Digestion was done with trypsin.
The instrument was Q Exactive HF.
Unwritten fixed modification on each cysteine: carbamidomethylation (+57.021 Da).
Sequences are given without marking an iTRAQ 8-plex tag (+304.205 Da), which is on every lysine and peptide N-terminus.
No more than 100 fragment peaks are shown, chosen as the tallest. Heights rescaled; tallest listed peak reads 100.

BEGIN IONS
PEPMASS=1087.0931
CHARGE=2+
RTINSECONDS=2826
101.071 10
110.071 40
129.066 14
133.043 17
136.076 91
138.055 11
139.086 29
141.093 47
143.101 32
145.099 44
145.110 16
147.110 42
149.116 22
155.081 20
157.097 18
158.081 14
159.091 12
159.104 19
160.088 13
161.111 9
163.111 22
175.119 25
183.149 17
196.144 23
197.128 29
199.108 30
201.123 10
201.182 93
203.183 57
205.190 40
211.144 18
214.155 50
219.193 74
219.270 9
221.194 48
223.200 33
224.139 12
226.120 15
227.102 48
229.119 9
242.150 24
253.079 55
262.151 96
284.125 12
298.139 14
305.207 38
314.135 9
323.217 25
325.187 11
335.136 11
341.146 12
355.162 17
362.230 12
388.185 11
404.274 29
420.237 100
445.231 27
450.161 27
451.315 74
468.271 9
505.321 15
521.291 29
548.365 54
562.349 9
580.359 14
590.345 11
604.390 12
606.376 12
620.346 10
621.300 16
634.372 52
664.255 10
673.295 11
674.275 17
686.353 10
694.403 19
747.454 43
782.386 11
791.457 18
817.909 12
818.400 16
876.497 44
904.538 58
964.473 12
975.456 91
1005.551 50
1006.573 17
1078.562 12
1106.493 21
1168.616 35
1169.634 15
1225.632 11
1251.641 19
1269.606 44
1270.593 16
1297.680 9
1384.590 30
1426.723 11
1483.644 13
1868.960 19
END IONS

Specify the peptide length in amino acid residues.
13 amino acid residues.

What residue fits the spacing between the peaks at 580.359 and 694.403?
Difference 114.044, in line with asparagine (N) (residue mass 114.043).

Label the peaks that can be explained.
136.08 imm. Y, 325.19 internal PLN, 420.24 b1+, 451.32 y1+, 521.29 b2+, 562.35 y2-H2O+, 580.36 y2+, 606.38 a3+, 634.37 b3+, 694.40 y3+, 747.45 b4+, 876.50 b5+, 904.54 y5+, 1005.55 b6+, 1078.56 p-NH3++, 1168.62 b7+, 1251.64 b8-H2O+, 1297.68 y8+, 1426.72 y9+

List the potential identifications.
1) DTLLEEYTPLNEK [very strong]

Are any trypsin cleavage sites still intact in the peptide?
No missed sites.

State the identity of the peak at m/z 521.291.
m/z 521.291 is b2+: the first 2 residues (DT), charge 1+.